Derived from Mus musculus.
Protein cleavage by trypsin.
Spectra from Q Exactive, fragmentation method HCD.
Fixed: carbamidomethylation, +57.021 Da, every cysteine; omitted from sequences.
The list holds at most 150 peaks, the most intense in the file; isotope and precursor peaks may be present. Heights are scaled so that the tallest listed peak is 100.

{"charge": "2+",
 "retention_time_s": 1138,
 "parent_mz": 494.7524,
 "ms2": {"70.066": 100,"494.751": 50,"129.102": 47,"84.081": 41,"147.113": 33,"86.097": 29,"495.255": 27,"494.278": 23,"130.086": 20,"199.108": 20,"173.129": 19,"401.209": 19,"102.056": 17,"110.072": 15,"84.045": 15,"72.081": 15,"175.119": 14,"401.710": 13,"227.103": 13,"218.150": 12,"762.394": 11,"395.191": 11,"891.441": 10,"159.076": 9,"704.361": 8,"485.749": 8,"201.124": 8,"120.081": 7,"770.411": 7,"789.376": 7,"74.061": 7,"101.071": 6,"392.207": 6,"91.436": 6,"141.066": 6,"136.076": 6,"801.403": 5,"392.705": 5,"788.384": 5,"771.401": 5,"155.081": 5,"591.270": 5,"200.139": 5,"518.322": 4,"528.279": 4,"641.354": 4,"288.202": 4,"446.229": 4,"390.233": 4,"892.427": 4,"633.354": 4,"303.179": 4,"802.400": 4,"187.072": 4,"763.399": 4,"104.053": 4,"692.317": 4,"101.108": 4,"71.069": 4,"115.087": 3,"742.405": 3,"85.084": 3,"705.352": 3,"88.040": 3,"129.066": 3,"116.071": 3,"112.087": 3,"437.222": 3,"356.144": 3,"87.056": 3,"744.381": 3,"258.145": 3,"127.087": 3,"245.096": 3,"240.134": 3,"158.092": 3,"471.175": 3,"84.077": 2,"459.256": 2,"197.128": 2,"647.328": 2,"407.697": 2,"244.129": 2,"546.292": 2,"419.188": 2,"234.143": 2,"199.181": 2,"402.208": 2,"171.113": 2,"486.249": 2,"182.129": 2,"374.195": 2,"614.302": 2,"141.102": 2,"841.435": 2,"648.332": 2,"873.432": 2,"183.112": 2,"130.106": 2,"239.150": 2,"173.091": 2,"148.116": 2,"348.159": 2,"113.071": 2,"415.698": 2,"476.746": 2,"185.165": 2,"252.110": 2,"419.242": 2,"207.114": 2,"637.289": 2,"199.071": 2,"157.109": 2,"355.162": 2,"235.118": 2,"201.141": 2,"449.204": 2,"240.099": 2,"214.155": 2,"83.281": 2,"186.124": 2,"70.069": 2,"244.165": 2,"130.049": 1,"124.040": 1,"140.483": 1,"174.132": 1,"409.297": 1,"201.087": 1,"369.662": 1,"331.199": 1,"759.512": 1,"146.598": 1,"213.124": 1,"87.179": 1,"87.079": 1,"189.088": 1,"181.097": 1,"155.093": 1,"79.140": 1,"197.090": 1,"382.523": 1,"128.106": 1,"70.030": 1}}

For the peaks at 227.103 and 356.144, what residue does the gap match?
The two peaks differ by 129.041; this matches glutamate (E), residue mass 129.043.

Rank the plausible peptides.
PEEDKGSVK
Assignment confidence: 99%
Other possibilities: none in contention

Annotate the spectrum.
{"147.113": "y1", "390.233": "y4", "518.322": "y5", "633.354": "y6", "762.394": "y7", "891.441": "y8", "446.229": "y8^2+", "227.103": "b2", "356.144": "b3", "471.175": "b4", "129.102": "y1-H2O", "130.086": "y1-NH3", "744.381": "y7-H2O", "873.432": "y8-H2O", "437.222": "y8-H2O^2+", "199.108": "a2", "485.749": "precursor-H2O^2+", "494.751": "precursor^2+", "244.129": "GSV internal", "70.066": "imm. P", "72.081": "imm. V", "84.045": "imm. E-H2O", "84.081": "imm. K-NH3", "88.040": "imm. D", "101.108": "imm. K", "102.056": "imm. E", "71.069": "imm. P isotope", "85.084": "imm. K-NH3 isotope", "130.106": "y1-H2O isotope", "148.116": "y1 isotope", "486.249": "precursor-H2O^2+ isotope", "495.255": "precursor^2+ isotope", "763.399": "y7 isotope"}